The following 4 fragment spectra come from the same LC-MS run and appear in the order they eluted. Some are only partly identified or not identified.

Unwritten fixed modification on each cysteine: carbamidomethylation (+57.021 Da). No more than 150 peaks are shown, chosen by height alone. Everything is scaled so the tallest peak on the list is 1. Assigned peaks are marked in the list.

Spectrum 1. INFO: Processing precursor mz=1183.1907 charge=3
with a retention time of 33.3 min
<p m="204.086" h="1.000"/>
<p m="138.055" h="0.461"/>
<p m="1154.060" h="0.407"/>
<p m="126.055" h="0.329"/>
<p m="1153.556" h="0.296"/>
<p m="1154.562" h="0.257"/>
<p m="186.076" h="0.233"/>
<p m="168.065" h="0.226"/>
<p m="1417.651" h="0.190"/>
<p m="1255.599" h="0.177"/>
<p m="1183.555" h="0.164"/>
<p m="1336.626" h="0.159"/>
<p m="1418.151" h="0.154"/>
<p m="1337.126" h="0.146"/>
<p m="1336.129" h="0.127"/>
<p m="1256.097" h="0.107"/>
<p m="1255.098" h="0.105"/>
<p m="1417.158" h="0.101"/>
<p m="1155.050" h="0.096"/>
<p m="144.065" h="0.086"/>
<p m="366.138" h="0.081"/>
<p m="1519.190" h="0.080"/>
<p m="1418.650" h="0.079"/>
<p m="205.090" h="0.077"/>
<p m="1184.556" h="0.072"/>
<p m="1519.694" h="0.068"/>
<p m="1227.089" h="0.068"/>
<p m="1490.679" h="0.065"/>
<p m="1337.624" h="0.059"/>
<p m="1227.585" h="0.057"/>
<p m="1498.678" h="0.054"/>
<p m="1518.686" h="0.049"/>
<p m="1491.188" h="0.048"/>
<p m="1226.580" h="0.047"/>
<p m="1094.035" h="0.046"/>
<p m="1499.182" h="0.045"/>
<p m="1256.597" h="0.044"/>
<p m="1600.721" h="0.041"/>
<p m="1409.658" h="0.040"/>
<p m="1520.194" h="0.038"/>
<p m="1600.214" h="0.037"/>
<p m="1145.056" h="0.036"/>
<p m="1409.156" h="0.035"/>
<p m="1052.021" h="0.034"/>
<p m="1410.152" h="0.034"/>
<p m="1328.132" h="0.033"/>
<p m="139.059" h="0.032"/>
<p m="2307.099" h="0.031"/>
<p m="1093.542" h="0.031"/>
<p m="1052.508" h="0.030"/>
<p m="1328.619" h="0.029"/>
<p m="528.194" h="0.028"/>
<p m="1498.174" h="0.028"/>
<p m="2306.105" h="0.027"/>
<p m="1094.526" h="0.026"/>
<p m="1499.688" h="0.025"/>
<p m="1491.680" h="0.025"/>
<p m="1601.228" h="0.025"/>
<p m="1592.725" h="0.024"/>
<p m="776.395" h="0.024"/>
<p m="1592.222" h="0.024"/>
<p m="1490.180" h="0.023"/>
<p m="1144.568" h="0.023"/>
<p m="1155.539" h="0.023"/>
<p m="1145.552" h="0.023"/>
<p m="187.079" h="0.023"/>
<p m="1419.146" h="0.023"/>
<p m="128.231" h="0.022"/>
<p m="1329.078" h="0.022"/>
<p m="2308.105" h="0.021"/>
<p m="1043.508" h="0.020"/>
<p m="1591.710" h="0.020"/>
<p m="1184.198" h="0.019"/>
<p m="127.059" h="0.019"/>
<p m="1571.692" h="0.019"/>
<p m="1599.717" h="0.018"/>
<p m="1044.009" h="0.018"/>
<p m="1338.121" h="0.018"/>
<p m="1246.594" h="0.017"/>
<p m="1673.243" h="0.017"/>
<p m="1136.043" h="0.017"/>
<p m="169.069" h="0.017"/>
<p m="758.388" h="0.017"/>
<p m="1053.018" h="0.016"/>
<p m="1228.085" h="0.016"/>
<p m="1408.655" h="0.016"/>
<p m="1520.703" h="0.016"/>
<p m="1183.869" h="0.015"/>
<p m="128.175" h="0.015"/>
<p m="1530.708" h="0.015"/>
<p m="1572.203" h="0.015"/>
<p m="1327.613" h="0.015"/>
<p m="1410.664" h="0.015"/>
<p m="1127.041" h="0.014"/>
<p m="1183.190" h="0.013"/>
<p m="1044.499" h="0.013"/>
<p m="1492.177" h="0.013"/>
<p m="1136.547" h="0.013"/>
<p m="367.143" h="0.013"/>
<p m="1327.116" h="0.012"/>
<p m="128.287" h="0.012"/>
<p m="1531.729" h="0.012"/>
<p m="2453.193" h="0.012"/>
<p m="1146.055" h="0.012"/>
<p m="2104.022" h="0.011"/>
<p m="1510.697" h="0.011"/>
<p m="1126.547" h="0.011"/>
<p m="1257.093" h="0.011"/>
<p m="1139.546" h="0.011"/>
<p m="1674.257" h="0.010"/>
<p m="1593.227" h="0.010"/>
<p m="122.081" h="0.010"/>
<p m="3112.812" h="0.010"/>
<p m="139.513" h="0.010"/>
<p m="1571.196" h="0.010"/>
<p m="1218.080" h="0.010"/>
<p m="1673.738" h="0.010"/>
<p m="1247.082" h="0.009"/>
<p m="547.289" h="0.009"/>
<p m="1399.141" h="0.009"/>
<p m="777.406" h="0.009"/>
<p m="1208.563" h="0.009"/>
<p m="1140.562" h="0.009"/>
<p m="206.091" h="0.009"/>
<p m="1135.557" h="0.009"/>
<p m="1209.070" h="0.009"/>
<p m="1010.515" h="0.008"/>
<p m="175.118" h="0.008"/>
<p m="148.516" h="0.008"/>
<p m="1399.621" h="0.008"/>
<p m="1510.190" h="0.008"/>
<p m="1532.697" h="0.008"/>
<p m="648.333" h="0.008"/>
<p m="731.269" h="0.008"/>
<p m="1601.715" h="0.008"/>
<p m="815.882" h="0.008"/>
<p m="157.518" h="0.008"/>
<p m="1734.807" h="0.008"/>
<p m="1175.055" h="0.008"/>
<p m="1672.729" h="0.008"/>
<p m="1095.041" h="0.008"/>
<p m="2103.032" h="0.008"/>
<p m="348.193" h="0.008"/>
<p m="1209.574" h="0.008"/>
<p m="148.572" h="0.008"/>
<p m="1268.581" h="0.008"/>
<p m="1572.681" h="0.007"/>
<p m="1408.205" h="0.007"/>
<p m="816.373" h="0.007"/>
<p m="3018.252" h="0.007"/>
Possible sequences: unidentified

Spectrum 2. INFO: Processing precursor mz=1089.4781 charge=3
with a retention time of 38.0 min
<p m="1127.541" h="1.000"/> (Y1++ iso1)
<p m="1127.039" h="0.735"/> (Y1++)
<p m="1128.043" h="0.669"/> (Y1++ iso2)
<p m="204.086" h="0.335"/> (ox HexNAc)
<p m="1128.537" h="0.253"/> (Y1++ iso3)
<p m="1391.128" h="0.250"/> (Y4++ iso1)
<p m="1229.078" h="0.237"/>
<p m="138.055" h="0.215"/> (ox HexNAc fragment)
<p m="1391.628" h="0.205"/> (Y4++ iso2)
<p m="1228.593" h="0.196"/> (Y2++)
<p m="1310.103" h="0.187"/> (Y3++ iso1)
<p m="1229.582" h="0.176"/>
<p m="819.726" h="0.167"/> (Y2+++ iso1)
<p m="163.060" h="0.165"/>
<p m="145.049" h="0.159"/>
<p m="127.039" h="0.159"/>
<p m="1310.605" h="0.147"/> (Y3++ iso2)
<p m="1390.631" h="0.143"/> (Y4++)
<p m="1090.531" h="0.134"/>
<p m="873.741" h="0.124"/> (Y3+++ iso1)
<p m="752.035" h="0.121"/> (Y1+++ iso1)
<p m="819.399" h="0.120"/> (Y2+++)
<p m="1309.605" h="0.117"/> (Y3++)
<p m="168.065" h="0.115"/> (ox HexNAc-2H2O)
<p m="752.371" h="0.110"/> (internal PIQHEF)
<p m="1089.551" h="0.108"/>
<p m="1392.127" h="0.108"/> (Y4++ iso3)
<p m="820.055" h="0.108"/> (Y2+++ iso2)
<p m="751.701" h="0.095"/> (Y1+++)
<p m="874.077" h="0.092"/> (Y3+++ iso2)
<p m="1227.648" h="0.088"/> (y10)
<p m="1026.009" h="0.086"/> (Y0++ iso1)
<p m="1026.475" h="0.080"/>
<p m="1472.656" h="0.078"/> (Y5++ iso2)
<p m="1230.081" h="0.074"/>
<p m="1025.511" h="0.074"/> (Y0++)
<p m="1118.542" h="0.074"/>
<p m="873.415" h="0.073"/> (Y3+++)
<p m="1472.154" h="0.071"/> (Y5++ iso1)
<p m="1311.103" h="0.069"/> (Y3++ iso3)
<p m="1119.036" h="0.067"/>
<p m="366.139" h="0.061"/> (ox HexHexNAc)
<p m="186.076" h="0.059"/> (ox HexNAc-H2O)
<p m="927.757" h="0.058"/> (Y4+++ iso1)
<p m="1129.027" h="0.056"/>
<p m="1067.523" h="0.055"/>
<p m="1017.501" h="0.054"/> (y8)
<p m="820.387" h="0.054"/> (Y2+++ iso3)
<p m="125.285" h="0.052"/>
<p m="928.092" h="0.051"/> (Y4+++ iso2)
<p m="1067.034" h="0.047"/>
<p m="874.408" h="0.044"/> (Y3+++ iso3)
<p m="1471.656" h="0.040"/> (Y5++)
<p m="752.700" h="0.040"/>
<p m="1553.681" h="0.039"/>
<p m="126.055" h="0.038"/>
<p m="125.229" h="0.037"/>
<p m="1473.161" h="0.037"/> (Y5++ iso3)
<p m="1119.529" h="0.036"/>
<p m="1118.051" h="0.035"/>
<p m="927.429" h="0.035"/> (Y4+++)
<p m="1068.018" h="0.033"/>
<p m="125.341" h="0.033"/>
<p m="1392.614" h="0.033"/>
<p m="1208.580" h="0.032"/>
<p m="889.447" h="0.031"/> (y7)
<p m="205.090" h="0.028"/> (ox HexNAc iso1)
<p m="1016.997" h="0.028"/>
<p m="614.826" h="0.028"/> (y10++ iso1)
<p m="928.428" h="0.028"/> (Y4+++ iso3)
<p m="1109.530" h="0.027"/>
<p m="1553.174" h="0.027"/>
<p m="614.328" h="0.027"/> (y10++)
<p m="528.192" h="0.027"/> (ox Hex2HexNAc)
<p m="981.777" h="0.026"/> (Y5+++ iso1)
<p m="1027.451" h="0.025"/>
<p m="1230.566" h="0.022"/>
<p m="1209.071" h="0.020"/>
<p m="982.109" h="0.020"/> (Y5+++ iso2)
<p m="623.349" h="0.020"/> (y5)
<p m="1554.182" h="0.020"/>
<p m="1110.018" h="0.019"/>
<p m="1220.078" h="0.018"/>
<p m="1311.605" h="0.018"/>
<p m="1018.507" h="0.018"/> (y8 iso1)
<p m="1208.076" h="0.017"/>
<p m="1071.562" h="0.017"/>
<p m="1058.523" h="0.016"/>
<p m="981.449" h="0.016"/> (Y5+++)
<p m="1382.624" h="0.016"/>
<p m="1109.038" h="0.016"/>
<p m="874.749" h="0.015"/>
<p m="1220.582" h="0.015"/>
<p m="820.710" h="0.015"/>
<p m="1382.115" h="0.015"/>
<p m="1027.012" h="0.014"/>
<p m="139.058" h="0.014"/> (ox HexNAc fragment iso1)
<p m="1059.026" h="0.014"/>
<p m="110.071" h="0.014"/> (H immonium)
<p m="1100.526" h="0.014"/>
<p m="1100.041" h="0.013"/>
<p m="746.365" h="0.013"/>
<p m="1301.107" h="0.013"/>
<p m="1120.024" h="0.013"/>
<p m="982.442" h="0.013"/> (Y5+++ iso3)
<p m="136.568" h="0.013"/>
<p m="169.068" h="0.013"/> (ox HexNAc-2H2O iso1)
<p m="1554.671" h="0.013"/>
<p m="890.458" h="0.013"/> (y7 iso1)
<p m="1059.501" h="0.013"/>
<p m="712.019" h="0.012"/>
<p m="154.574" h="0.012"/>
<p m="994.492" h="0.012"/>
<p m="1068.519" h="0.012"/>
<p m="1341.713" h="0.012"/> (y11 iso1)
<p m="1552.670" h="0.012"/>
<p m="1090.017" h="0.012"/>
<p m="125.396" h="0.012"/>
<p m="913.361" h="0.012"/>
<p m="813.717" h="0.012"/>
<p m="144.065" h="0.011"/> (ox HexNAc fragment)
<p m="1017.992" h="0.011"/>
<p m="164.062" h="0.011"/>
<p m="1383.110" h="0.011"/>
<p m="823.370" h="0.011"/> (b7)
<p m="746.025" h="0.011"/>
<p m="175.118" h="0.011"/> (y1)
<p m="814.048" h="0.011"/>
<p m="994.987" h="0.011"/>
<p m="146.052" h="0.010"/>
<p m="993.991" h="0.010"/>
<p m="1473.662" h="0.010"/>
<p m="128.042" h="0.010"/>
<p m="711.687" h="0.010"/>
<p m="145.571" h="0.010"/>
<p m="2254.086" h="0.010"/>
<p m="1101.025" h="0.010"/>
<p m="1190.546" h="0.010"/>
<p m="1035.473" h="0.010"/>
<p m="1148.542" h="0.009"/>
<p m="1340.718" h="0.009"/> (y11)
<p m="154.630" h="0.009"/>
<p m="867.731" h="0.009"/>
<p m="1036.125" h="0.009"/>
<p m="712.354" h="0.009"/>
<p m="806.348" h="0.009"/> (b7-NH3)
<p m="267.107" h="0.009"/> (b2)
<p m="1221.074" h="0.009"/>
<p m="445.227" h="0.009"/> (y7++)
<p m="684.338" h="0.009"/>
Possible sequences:
#1 HEN[Glycan:HexNAc2Hex5]NTNLPIQHEFSLTR, probability 0.90
Mass error: -4.0 ppm
Protein's organism: Rattus norvegicus
Order taken from the database: H1-E2, N3-N6, P8-I9, H11-E12, F13-T16

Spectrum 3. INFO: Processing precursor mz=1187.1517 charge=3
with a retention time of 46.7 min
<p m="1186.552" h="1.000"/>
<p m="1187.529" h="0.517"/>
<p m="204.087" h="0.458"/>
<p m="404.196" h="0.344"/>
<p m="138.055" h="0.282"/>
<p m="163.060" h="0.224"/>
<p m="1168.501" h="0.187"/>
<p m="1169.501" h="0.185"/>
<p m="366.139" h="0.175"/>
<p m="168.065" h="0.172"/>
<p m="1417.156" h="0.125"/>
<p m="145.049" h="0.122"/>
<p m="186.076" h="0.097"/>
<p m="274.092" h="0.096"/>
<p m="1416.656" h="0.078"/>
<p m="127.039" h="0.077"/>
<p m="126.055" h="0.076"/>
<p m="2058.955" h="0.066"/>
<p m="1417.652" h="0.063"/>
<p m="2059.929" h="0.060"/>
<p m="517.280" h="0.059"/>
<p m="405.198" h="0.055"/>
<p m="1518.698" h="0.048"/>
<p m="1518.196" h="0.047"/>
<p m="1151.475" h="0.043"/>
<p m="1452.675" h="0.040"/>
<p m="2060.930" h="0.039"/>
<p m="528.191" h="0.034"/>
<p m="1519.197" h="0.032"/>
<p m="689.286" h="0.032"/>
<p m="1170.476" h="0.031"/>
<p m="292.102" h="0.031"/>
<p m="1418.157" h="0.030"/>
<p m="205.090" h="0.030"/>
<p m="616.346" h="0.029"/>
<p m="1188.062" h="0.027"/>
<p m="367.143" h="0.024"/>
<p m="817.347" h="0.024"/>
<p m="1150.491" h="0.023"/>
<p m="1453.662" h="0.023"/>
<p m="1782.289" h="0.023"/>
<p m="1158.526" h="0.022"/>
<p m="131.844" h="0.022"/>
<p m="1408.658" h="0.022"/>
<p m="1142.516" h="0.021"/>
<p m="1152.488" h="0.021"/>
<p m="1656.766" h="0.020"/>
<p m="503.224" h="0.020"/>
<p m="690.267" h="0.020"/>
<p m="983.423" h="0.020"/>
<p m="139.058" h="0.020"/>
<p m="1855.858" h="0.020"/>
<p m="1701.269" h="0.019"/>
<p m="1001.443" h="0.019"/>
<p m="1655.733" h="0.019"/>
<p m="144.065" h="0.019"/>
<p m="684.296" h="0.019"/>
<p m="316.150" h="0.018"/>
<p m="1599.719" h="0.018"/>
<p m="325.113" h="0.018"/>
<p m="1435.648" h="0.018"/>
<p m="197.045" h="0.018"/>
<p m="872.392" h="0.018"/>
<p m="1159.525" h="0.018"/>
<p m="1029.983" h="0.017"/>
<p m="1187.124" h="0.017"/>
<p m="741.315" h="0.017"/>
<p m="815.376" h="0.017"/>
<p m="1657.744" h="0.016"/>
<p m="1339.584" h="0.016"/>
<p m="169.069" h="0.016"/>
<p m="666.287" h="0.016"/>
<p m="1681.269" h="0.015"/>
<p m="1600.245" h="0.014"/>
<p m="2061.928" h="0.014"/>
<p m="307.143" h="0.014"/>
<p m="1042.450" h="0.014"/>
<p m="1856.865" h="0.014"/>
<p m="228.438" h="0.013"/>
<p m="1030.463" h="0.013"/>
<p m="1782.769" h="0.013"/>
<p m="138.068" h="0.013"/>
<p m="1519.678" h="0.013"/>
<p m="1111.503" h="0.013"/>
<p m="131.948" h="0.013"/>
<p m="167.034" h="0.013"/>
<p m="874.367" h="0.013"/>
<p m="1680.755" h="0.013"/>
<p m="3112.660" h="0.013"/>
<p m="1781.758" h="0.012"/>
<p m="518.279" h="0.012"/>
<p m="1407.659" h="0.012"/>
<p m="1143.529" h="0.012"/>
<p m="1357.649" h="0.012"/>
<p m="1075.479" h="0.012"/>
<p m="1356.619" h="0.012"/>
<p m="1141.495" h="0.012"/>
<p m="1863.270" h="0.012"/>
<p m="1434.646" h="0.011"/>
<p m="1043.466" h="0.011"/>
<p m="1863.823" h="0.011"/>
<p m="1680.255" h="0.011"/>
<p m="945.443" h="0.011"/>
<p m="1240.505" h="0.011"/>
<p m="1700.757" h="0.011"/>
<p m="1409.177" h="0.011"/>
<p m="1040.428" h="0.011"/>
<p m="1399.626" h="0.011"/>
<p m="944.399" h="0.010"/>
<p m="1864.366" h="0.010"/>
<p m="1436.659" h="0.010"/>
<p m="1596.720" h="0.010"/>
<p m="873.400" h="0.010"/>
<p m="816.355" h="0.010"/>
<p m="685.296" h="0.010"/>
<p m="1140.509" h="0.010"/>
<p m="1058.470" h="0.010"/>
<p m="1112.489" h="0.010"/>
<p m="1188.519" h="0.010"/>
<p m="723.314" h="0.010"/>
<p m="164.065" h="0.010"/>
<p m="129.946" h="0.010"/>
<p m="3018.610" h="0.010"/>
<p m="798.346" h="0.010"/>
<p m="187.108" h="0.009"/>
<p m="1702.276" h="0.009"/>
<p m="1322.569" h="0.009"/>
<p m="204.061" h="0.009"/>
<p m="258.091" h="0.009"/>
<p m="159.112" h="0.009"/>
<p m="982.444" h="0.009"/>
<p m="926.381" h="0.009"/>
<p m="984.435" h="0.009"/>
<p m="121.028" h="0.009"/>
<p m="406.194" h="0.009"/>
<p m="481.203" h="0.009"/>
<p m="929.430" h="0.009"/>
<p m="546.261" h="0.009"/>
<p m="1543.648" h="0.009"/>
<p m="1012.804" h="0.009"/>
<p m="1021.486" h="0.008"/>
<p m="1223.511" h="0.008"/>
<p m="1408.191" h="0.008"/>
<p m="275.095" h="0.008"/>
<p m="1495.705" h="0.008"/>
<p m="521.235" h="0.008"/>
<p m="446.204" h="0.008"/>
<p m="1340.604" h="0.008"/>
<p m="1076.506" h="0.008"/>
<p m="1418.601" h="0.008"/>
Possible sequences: unassigned

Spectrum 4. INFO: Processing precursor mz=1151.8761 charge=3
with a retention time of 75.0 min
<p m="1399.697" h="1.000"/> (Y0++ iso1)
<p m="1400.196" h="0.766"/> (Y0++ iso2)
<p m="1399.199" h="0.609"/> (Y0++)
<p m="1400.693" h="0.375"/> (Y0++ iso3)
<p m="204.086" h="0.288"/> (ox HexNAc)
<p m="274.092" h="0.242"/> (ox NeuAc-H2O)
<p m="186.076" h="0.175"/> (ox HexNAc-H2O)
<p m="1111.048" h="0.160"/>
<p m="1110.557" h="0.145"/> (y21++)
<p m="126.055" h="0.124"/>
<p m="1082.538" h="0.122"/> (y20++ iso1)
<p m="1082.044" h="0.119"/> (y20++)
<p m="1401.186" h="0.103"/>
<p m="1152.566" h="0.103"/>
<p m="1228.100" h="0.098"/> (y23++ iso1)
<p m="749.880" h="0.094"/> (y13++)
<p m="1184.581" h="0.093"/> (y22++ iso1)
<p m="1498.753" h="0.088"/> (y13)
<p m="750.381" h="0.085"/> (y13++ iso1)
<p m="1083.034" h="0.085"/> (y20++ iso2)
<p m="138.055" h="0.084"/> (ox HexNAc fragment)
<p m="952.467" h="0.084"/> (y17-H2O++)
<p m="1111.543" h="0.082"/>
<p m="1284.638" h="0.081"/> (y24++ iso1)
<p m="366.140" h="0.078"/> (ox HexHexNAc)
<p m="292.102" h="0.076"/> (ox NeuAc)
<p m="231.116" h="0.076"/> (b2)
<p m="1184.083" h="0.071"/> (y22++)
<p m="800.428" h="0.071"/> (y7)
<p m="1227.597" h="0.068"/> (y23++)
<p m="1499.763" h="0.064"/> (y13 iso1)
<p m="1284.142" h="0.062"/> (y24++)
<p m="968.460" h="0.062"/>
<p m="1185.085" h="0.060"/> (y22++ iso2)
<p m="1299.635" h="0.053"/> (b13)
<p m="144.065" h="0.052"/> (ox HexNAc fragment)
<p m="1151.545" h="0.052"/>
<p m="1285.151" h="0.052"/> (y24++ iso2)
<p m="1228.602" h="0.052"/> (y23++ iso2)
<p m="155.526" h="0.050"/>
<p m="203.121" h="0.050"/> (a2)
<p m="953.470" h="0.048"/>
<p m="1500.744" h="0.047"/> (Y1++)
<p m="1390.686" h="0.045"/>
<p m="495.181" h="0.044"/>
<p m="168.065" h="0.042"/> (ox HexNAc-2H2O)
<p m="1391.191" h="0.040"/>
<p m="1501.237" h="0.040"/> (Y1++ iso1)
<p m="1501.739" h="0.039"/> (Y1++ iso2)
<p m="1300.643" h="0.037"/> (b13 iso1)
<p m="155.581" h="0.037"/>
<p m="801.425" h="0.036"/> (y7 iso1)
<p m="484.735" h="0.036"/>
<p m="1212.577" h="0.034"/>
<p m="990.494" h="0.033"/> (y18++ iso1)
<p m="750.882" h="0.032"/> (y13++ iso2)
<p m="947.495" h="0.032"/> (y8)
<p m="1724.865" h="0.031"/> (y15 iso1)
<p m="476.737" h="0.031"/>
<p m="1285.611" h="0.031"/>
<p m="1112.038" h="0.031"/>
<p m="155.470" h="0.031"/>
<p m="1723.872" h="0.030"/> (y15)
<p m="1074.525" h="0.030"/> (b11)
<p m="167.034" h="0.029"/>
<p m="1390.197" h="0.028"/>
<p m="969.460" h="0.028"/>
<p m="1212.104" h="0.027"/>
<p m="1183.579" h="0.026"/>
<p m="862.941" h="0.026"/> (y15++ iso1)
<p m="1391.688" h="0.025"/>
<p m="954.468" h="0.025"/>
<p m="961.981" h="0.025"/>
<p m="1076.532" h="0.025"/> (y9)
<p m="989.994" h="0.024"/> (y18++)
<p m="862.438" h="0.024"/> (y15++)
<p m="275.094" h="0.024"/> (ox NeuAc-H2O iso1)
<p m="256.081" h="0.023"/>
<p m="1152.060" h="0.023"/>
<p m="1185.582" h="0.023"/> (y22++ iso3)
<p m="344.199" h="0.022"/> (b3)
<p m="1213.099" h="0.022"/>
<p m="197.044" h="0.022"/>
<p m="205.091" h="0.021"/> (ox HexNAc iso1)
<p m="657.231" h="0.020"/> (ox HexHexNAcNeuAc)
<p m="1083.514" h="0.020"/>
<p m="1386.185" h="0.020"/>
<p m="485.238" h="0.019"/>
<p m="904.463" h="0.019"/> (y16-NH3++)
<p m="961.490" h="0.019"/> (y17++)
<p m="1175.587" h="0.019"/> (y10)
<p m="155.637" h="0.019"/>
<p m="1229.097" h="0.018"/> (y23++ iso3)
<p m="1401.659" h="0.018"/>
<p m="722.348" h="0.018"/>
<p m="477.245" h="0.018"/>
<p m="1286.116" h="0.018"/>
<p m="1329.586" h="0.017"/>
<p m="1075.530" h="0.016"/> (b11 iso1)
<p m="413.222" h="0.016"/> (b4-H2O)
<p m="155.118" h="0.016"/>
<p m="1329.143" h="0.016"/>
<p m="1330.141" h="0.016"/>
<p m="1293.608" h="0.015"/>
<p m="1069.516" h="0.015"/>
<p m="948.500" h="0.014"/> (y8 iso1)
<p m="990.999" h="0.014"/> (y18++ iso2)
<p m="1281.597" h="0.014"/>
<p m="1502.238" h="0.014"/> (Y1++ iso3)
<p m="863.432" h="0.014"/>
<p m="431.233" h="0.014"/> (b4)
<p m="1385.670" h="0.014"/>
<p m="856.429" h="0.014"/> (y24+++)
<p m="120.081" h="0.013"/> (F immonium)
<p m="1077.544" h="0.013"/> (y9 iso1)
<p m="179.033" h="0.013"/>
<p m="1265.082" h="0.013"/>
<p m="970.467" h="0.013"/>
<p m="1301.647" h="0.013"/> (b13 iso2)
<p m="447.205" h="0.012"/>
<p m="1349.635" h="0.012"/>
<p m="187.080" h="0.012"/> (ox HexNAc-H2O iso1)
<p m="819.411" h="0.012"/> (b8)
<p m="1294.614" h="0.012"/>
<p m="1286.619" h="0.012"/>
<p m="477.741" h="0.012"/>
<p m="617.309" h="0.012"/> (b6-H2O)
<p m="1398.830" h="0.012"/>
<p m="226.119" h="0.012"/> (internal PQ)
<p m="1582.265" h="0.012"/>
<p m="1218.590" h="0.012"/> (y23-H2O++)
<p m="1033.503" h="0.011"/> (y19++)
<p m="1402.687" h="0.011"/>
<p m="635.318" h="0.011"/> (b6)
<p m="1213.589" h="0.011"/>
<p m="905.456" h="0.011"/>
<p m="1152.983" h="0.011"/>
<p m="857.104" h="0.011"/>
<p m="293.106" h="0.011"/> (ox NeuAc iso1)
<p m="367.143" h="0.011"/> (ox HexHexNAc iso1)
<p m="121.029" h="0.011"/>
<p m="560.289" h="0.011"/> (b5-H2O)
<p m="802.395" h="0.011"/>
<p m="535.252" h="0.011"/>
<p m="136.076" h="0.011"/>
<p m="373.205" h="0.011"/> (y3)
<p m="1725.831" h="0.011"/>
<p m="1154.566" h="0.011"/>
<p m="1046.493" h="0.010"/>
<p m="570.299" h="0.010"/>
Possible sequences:
#1 VMLSFGPSGPTPQPPEVEFPSSRPEK + O-linked sugar of composition HexNAc1Hex1NeuAc1 (+656.228 Da) (site open), probability 0.90

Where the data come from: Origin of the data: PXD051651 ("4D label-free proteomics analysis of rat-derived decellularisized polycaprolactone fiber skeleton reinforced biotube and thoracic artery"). Sample from Rattus norvegicus. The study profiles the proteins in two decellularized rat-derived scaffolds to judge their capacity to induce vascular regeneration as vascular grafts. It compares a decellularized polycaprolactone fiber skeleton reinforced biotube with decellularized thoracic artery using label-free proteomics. Sample details: material: decellularized polycaprolactone fiber reinforced biotube. Enzyme: trypsin. The mass spectrometer used was Orbitrap Fusion, with HCD as the fragmentation method.